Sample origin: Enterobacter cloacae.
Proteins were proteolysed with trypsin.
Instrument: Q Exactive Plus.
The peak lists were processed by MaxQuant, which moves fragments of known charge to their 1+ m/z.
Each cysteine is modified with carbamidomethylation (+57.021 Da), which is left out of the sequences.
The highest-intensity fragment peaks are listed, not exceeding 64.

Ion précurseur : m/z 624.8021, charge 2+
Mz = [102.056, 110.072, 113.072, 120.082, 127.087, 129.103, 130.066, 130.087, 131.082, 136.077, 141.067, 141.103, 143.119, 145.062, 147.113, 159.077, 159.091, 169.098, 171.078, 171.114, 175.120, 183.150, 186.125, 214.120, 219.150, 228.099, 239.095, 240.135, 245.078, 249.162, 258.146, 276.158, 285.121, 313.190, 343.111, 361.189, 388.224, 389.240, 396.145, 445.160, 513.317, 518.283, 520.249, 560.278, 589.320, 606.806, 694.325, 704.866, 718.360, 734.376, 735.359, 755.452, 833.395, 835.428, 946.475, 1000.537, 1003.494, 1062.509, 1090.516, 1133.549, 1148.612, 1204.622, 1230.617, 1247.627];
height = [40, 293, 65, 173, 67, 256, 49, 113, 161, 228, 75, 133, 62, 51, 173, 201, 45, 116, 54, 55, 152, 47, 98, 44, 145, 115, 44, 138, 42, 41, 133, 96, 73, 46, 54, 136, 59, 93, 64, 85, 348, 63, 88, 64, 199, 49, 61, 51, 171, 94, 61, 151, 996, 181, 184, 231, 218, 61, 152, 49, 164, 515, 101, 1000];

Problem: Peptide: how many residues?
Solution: Number of residues: 12.

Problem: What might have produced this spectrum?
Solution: {"ASSGLN(+0.98)EAEIEK": 0.99}

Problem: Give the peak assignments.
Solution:
102.06	immonium E
129.10	y1-H2O
130.09	y1-NH3
131.08	a2
141.07	b2-H2O
147.11	y1
159.08	b2
228.10	b3-H2O
258.15	y2-H2O
276.16	y2
285.12	b4-H2O
389.24	y3
445.16	internal N(+0.98)EAE
518.28	y4
589.32	y5
718.36	y6
833.40	y7
946.48	y8
1003.49	y9
1090.52	y10

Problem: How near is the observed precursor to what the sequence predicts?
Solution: Compared with the calculated m/z (624.8013), the error amounts to +1.2 ppm.

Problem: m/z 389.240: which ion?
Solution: Assignment for m/z 389.240: y3, i.e. the last 3 residues (IEK), charge 1+.

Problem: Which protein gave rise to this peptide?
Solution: Chaperone protein DnaK (dnaK, A0A156Q0I9), residues 503 to 514.

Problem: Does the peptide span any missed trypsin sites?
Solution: No, none.